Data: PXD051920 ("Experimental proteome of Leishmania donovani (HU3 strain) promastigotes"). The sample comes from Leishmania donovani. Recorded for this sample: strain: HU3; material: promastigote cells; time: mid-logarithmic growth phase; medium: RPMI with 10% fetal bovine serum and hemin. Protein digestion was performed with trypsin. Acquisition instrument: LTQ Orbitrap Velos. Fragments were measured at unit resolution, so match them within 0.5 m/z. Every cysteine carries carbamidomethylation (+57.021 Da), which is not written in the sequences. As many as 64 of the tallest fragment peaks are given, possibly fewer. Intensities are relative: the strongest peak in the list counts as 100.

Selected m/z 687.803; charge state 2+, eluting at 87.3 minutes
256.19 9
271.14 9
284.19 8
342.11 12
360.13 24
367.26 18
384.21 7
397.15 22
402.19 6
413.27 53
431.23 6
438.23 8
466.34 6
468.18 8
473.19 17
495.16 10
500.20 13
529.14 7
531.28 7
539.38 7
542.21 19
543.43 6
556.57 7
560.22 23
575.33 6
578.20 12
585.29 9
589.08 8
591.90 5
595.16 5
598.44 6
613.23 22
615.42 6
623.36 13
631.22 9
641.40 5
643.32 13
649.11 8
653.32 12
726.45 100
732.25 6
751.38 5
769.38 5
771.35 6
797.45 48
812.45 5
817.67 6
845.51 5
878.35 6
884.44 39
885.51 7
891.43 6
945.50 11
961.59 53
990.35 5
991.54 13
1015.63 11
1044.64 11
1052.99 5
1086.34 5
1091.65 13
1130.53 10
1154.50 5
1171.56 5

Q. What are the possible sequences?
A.
* EDDMSAPYVYGK	99%

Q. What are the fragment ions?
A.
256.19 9 ?
271.14 9 ?
284.19 8 ?
342.11 12 b3-18
360.13 24 b3
367.26 18 y3
384.21 7 ?
397.15 22 ?
402.19 6 ?
413.27 53 ?
431.23 6 ?
438.23 8 ?
466.34 6 y4
468.18 8 ?
473.19 17 b4-18
495.16 10 ?
500.20 13 ?
529.14 7 ?
531.28 7 ?
539.38 7 ?
542.21 19 ?
543.43 6 ?
556.57 7 ?
560.22 23 b5-18
575.33 6 ?
578.20 12 b5
585.29 9 ?
589.08 8 ?
591.90 5 ?
595.16 5 ?
598.44 6 ?
613.23 22 ?
615.42 6 ?
623.36 13 y11(2+)
631.22 9 b6-18
641.40 5 ?
643.32 13 ?
649.11 8 b6
653.32 12 ?
726.45 100 y6
732.25 6 ?
751.38 5 ?
769.38 5 ?
771.35 6 ?
797.45 48 y7
812.45 5 ?
817.67 6 ?
845.51 5 ?
878.35 6 ?
884.44 39 y8
885.51 7 y8+i
891.43 6 b8-18
945.50 11 ?
961.59 53 ?
990.35 5 b9-18
991.54 13 ?
1015.63 11 y9
1044.64 11 ?
1052.99 5 ?
1086.34 5 ?
1091.65 13 ?
1130.53 10 y10
1154.50 5 ?
1171.56 5 b10

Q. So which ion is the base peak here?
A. m/z 726.45 corresponds to y6, i.e. the last 6 residues (PYVYGK), charge 1+.